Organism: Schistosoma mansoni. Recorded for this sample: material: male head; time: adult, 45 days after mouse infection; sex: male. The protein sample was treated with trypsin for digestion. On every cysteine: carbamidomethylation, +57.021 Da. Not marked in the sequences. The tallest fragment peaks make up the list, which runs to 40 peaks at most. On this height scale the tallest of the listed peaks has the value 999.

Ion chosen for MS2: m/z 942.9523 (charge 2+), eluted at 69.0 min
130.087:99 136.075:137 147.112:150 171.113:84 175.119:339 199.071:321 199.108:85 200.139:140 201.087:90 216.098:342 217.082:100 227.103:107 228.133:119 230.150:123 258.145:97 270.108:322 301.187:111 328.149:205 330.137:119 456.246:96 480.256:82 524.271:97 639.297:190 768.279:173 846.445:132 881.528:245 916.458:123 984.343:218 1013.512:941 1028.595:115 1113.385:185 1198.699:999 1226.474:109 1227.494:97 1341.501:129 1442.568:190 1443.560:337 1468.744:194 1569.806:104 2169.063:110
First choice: DTAEPETKPPTLDDVEK [0.90]
Mods: none | Formula: C80H129N19O33 | Calculated monoisotopic mass: 1883.9000 Da | Precursor mass error: -5.3 ppm | Bonds covered: 5 of 16 | Observed mass: 1883.890 Da | Order taken from the database: D1-T2, A3-E4, P5-K8, P10-E16
Peaks accounted for: 147.112 -> y1, 916.458 -> y8, 1013.512 -> y9, 1468.744 -> y13, 217.082 -> b2, 130.087 -> y1-NH3, 258.145 -> y2-H2O, 199.071 -> b2-H2O, 270.108 -> b3-H2O, 328.149 -> int. PET, 456.246 -> int. PETK, 524.271 -> int. PPTLD, 639.297 -> int. PPTLDD
Probably mixed in: NTNITDLESEGCTCDR/2 at m/z 942.89, with 175.119 -> y1, 216.098 -> b2, 768.279 -> y6, 984.343 -> y8, 1113.385 -> y9, 1226.474 -> y10, 1341.501 -> y11